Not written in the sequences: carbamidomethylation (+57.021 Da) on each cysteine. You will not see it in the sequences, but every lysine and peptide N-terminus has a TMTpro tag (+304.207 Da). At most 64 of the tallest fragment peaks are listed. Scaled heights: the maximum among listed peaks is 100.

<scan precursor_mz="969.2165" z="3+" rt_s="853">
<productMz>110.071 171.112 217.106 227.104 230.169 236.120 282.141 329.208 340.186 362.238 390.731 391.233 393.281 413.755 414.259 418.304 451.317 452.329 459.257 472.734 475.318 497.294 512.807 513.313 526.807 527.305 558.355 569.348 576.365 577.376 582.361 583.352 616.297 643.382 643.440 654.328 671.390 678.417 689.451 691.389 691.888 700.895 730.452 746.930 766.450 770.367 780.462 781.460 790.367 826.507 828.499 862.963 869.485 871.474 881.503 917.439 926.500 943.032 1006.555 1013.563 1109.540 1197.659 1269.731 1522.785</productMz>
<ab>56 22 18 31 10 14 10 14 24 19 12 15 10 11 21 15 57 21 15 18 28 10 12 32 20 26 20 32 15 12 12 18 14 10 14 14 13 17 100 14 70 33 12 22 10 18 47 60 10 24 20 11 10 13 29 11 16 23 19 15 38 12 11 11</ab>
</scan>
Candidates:
1. GITLHPELFSIDNGLLTPTMK (0.99)
Modified residues: only the fixed ones
Cleavages seen: 12 of 20
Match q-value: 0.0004
Order taken from the database: P6-E7, F9-N13, G14-L16, P18-T19
Peak labels:
b4	689.451
y1	451.317
immonium H	110.071
y4	780.462
y5	881.503
b2	475.318
b7^2+ M+1	527.305
int. PEL	340.186
b5	826.507
b3-18	558.355
b7^2+	526.807
b1	362.238
b8^2+	583.352
b3	576.365
b10-18^2+	691.389
b13^2+	871.474
y2	582.361
y4^2+	390.731
b5^2+	413.755
b13-17^2+	862.963

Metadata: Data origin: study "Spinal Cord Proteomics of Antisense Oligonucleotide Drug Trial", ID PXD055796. The biological material was derived from Homo sapiens. Sample details: run type: fraction series; material: spinal cord tissue; extract: high-pH reversed-phase peptide fraction; fraction: 28. Protease: trypsin. The instrument was Orbitrap Astral, and the fragmentation method was HCD.